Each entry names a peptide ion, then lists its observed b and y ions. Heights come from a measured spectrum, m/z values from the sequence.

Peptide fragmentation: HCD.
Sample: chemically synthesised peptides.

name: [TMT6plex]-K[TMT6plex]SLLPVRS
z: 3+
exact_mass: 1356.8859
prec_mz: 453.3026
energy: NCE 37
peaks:
229.640 1% <y(4)^2>, 262.151 2% <y(2)>, 294.218 8% <b(1)^2>, 337.734 14% <b(2)^2>, 394.276 51% <b(3)^2>
450.818 100% <b(4)^2>, 458.272 20% <y(4)>, 499.344 9% <b(5)^2>, 548.878 18% <b(6)^2>, 571.356 9% <y(5)>
684.440 5% <y(6)>, 771.472 7% <y(7)>, 787.544 1% <b(3)>, 900.628 3% <b(4)>

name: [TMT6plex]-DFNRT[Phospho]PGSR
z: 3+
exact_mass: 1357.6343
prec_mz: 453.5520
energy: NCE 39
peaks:
175.119 24% <y(1)>, 208.616 10% <y(4)^2>, 262.151 4% <y(2)>, 319.172 11% <y(3)>, 345.197 36% <b(1)>
381.708 21% <b(4)^2>, 416.225 100% <y(4)>, 472.215 3% <b(5)^2>, 492.266 19% <b(2)>, 606.308 14% <b(3)>

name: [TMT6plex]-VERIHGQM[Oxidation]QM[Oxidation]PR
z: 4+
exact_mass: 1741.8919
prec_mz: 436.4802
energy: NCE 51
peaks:
136.589 3% <y(2)^2>, 175.119 86% <y(1)>, 272.172 71% <y(2)>, 288.847 8% <b(5)^3>, 307.695 100% <b(3)^2>
329.239 30% <b(1)>, 364.237 8% <b(4)^2>, 419.207 4% <y(3)>, 432.766 20% <b(5)^2>, 458.281 39% <b(2)>
461.277 19% <b(6)^2>, 525.306 8% <b(7)^2>, 614.382 5% <b(3)>, 727.466 4% <b(4)>

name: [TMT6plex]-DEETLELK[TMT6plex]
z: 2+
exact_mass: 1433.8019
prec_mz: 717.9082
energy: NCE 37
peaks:
345.197 70% <b(1)>, 376.276 83% <y(1)>, 474.240 47% <b(2)>, 489.360 66% <y(2)>, 603.282 60% <b(3)>
618.402 33% <y(3)>, 704.330 63% <b(4)>, 731.486 25% <y(4)>, 817.414 54% <b(5)>, 832.534 31% <y(5)>
946.457 100% <b(6)>, 961.577 16% <y(6)>, 1059.541 29% <b(7)>, 1090.619 19% <y(7)>

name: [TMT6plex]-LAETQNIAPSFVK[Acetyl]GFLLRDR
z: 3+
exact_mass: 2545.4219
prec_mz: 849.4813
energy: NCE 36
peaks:
175.119 60% <y(1)>, 290.146 8% <y(2)>, 343.254 28% <b(1)>, 414.291 17% <b(2)>, 523.809 7% <y(8)^2>
543.334 41% <b(3)>, 644.382 25% <b(4)>, 646.877 8% <y(10)^2>, 738.920 32% <y(12)^2>, 772.440 42% <b(5)>
774.438 23% <y(13)^2>, 876.505 9% <y(7)>, 886.483 100% <b(6)>, 888.002 11% <y(15)^2>, 999.567 23% <b(7)>
1002.555 28% <y(17)^2>, 1067.076 13% <y(18)^2>, 1070.604 35% <b(8)>, 1102.595 30% <y(19)^2>, 1186.662 25% <b(19)^2>

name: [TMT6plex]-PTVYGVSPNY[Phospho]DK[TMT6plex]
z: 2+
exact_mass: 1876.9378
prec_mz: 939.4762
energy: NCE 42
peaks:
376.276 100% <y(1)>, 428.271 58% <b(2)>, 491.303 9% <y(2)>, 527.339 41% <b(3)>, 690.402 25% <b(4)>
734.332 9% <y(3)>, 747.424 40% <b(5)>, 846.492 21% <b(6)>, 933.524 14% <b(7)>, 945.428 26% <y(5)>
1032.460 14% <y(6)>

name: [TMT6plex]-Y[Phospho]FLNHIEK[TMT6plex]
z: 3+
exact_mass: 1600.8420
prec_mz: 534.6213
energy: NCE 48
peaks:
376.276 56% <y(1)>, 378.234 4% <y(4)^2>, 473.200 80% <b(1)>, 492.731 3% <b(5)^2>, 505.318 100% <y(2)>
618.402 38% <y(3)>, 620.268 62% <b(2)>, 733.352 32% <b(3)>, 755.461 2% <y(4)>, 847.395 49% <b(4)>

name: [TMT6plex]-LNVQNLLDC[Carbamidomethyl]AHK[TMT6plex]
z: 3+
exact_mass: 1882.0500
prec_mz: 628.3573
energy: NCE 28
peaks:
257.171 66% <y(2)^2>, 292.690 15% <y(3)^2>, 343.254 21% <b(1)>, 372.705 35% <y(4)^2>, 376.276 100% <y(1)>
430.218 25% <y(5)^2>, 457.297 33% <b(2)>, 486.760 18% <y(6)^2>, 513.335 92% <y(2)>, 543.302 11% <y(7)^2>
556.366 42% <b(3)>, 584.372 37% <y(3)>, 600.324 7% <y(8)^2>, 684.424 54% <b(4)>, 744.402 39% <y(4)>
798.467 98% <b(5)>, 859.429 79% <y(5)>, 911.551 51% <b(6)>, 972.513 34% <y(6)>, 1024.635 18% <b(7)>
1085.598 5% <y(7)>, 1139.662 33% <b(8)>, 1199.640 6% <y(8)>, 1299.693 8% <b(9)>, 1370.730 17% <b(10)>

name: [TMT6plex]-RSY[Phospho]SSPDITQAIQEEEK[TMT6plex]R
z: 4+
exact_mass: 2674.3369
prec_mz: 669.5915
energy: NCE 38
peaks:
175.119 7% <y(1)>, 193.639 3% <b(1)^2>, 237.155 2% <b(2)^2>, 266.692 9% <y(2)^2>, 331.213 5% <y(3)^2>
358.670 4% <b(3)^2>, 386.271 2% <b(1)>, 395.735 7% <y(4)^2>, 402.186 6% <b(4)^2>, 445.702 16% <b(5)^2>
460.256 3% <y(5)^2>, 494.229 2% <b(6)^2>, 524.285 8% <y(6)^2>, 532.377 4% <y(2)>, 551.742 100% <b(7)^2>
580.827 17% <y(7)^2>, 595.990 4% <y(13)^3>, 608.284 19% <b(8)^2>, 616.346 36% <y(8)^2>, 658.808 8% <b(9)^2>
680.375 29% <y(9)^2>, 716.333 2% <b(3)>, 722.837 11% <b(10)^2>, 730.899 55% <y(10)^2>, 758.356 10% <b(11)^2>
787.441 32% <y(11)^2>, 790.462 1% <y(4)>, 803.365 2% <b(4)>, 814.898 2% <b(12)^2>, 834.416 4% <b(17)^3>
844.954 16% <y(12)^2>, 890.397 7% <b(5)>, 893.481 15% <y(13)^2>, 919.505 2% <y(5)>, 936.997 2% <y(14)^2>
980.513 1% <y(15)^2>, 1047.563 3% <y(6)>, 1102.477 10% <b(7)>, 1215.561 2% <b(8)>, 1231.684 2% <y(8)>

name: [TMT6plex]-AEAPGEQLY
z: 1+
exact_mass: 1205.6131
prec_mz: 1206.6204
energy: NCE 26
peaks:
301.207 8% <b(1)>, 423.224 2% <y(3)>, 430.250 42% <b(2)>, 501.287 100% <b(3)>, 598.340 6% <b(4)>
655.361 10% <b(5)>, 706.341 90% <y(6)>, 777.378 25% <y(7)>, 784.404 56% <b(6)>, 906.420 3% <y(8)>
912.462 72% <b(7)>, 1025.547 94% <b(8)>